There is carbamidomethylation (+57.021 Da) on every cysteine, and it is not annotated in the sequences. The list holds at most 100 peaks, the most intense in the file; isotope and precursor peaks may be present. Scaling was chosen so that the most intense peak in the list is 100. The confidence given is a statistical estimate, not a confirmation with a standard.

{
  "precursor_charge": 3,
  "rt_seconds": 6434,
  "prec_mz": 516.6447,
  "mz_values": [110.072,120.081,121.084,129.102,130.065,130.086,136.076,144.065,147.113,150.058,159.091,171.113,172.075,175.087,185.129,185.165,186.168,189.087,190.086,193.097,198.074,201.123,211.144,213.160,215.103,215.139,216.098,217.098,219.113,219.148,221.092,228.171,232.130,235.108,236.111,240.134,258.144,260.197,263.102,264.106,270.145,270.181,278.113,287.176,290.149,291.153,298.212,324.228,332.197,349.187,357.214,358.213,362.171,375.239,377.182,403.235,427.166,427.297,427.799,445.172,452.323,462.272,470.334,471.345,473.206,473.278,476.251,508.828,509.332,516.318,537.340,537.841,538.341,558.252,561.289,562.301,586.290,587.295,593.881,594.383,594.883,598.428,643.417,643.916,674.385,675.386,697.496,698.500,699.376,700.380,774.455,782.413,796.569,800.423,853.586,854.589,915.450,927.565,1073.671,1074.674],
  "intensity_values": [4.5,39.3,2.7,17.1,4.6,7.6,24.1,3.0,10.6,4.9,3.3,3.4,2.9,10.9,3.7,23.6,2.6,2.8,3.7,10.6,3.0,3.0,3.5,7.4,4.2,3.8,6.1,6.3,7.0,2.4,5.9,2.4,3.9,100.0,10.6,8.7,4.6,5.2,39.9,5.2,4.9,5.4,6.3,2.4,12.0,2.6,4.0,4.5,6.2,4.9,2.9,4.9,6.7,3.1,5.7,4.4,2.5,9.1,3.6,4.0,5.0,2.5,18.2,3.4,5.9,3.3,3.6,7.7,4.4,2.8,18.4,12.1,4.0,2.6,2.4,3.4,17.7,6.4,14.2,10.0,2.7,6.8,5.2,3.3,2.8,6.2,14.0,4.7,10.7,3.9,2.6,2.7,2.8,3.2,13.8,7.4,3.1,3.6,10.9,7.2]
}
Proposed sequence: DFVIGYGVVKPLLK
Est. probability: 0.99
Could also be: none found
Modified residues: none
Monoisotopic mass: 1546.9123 Da
Bond coverage: 11 of 13
Neutral mass: 1546.912 Da
Residues the ladder does not order: D1-F2, P11-L12
Interpreted peaks:
m/z 120.081: immonium F
m/z 121.084: immonium F+i
m/z 129.102: y1-H2O
m/z 130.086: y1-NH3
m/z 136.076: immonium Y
m/z 147.113: y1
m/z 171.113: int IG
m/z 185.165: int VI-CO
m/z 186.168: int VI-CO+i
m/z 193.097: int GY-CO
m/z 211.144: int PL
m/z 213.160: int VI
m/z 221.092: int GY
m/z 228.171: int VK
m/z 235.108: a2
m/z 236.111: a2+i
m/z 260.197: y2
m/z 263.102: b2
m/z 264.106: b2+i
m/z 270.181: int VIG
m/z 278.113: int GYG
m/z 324.228: int PLL
m/z 362.171: b3
m/z 377.182: int GYGV
m/z 427.297: y8²⁺
m/z 427.799: y8²⁺+i
m/z 452.323: y4-H2O
m/z 470.334: y4
m/z 508.828: y9²⁺
m/z 509.332: y9²⁺+i
m/z 537.340: y10²⁺
m/z 537.841: y10²⁺+i
m/z 538.341: y10²⁺+2i
m/z 593.881: y11²⁺
m/z 594.383: y11²⁺+i
m/z 594.883: y11²⁺+2i
m/z 598.428: y5
m/z 643.417: y12²⁺
m/z 643.916: y12²⁺+i
m/z 697.496: y6
m/z 698.500: y6+i
m/z 796.569: y7
m/z 853.586: y8
m/z 854.589: y8+i
m/z 1073.671: y10
m/z 1074.674: y10+i

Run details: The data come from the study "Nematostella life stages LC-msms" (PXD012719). This sample is of Nematostella vectensis origin. The protease used was trypsin. Instrument = Q Exactive; fragmentation = HCD.